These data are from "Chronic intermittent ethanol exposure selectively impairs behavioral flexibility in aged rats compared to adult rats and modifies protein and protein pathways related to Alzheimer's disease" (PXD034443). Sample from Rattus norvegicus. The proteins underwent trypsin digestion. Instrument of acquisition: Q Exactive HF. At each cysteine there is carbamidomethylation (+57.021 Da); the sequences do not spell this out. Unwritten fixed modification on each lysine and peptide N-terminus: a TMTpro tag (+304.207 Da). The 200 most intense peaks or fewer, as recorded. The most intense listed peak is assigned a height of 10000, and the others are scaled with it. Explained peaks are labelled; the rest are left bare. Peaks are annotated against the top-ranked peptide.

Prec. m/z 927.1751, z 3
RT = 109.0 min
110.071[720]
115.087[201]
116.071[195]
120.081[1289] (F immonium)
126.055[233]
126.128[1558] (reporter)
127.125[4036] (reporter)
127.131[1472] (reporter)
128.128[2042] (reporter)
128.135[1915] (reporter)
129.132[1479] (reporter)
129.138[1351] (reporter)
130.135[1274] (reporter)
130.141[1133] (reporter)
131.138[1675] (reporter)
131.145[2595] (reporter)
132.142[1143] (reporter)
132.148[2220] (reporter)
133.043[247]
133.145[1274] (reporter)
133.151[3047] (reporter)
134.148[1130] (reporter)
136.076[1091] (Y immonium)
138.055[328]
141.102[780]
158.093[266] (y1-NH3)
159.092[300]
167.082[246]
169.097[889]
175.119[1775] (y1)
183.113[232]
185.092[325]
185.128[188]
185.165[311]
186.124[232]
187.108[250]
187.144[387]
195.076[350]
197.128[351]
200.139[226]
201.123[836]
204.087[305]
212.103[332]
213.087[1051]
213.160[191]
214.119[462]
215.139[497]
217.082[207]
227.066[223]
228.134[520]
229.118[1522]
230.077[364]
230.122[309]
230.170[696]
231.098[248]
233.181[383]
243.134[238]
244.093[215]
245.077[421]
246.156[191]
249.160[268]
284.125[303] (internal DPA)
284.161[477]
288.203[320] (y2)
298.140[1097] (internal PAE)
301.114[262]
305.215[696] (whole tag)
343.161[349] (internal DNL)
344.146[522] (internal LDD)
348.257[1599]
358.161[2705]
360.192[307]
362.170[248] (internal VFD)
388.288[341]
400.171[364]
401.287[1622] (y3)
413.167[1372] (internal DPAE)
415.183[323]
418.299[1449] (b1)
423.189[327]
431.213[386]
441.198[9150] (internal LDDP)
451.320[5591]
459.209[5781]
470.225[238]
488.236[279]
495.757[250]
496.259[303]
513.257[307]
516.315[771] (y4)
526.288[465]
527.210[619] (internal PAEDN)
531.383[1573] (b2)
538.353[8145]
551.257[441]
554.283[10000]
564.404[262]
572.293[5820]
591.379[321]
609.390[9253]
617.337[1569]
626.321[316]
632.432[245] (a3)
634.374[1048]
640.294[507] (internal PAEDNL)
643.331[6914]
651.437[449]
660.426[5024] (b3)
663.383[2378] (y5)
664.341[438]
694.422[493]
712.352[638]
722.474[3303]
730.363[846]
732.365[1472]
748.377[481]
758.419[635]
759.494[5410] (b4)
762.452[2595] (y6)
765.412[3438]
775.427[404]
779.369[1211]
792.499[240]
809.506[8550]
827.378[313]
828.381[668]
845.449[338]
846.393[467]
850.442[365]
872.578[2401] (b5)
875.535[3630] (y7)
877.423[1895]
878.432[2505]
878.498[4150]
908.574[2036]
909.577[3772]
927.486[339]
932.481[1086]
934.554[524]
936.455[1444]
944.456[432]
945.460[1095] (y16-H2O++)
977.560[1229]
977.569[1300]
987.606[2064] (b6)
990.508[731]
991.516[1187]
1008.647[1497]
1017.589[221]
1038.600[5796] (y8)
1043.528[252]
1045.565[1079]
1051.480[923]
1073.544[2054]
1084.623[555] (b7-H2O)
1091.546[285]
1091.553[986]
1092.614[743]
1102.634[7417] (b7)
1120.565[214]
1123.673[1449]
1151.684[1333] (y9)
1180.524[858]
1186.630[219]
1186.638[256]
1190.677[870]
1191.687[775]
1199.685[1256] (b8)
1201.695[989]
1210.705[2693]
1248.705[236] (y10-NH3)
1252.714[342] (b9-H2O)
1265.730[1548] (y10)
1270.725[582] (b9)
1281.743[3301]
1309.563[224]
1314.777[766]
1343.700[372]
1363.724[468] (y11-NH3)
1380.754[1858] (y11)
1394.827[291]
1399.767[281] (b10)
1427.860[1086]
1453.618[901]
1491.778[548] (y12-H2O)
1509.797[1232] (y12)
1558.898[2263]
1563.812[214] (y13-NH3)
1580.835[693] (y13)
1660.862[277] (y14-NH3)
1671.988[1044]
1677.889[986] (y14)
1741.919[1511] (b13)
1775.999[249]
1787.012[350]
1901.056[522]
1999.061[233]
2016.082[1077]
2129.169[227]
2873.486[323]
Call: LIEVLDDPAEDNLYLVFDLLR
Estimated confidence: near certain, 99%
Mods: only the fixed ones; Calculated monoisotopic mass: 2778.5016 Da; Share of listed intensity explained: 40%; Backbone bonds with an ion: 20 of 20; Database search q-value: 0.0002; Observed mass: 2778.503 Da; Residues the ladder does not order: none
Probably co-isolated: VTEMLVNVLNICSDDELGSEEDGFDGATAAAR/4 at m/z 926.44, with y2 at 246.156, y7 at 617.337, b3 at 634.374, y8 at 732.365, b4 at 765.412, b5 at 878.498, y10 at 936.455, b6 at 977.569, y11 at 1051.480, y12 at 1180.524, b8 at 1190.677, y13 at 1309.563, y15 at 1453.618